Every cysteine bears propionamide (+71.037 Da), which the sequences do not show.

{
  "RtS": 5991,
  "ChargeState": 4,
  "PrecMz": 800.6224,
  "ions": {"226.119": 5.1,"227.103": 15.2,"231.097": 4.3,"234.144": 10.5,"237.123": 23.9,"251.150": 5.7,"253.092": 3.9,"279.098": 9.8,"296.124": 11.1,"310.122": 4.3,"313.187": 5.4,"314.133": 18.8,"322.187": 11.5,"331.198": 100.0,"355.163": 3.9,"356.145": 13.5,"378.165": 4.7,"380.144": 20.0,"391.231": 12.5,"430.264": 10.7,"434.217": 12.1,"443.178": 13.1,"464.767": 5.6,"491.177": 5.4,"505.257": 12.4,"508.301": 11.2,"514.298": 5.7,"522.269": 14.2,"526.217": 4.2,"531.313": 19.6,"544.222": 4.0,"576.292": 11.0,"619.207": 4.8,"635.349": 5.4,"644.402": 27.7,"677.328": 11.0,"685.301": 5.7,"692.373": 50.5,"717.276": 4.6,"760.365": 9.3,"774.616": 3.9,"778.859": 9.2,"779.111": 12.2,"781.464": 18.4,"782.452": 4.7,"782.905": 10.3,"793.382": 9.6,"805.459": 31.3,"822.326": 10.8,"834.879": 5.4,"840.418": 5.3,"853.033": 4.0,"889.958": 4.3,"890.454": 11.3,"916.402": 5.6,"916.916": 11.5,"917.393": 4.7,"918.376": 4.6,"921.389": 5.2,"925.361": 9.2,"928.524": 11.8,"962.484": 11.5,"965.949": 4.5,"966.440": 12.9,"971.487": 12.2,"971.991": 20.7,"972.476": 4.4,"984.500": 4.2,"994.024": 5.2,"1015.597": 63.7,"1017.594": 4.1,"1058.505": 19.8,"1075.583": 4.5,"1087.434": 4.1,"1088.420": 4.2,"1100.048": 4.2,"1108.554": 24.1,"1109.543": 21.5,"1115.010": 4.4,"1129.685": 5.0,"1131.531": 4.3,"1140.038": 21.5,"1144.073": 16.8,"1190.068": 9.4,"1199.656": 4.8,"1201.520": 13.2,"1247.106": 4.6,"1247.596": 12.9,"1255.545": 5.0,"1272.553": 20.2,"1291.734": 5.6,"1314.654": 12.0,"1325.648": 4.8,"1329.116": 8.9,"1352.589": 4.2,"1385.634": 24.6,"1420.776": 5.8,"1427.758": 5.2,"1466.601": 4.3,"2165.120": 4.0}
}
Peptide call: SPQ(deam)ETYDVYCYVDHLDGDVFHLTVPSK (strong, 95%)
Chemical formula: C144H207N33O48S
Protein: Versican core protein (VCAN, P13611)
Position in protein: 234-260
Residues the ladder does not order: P2-Q3, G17-D18, S26-K27
Matched peaks: y2 (234.144) | y3 (331.198) | y4 (430.264) | y5 (531.313) | y6 (644.402) | y7 (781.464) | y7++ (391.231) | y8 (928.524) | y8++ (464.767) | y9++ (514.298) | y11 (1199.656) | y12 (1314.654) | y13 (1427.758) | y14++ (782.905) | y14+++ (522.269) | y15++ (840.418) | y16++ (889.958) | y17++ (971.487) | y18++ (1058.505) | y19++ (1140.038) | y19+++ (760.365) | y20+++ (793.382) | y21++ (1247.106) | y26++++ (778.859) | b3 (314.133) | b4 (443.178) | b5 (544.222) | b7 (822.326) | b8 (921.389) | y3-H2O (313.187) | y17-H2O++ (962.484) | y19-NH3++ (1131.531) | b3-H2O (296.124) | b5-H2O (526.217) | int PQ(deam)E (356.145) | int YDV (378.165) | int TYD (380.144) | y26++++ isotope (779.111) | y17++ isotope (971.991)

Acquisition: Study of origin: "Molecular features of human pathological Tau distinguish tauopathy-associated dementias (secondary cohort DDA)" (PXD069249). The sample under study is from Homo sapiens. Pathological Tau was isolated from post-mortem brain tissue of people with different tauopathies to find disease-specific molecular features. This subset compares progressive supranuclear palsy, corticobasal degeneration and Pick's disease in one brain region (Brodmann area 39). Experimental condition: material: brain tissue, Brodmann area 39; extract: sarkosyl-insoluble fraction; clinical group: progressive supranuclear palsy. Proteolysis was carried out with trypsin. Mass spectrometer Q Exactive HF, fragmentation HCD.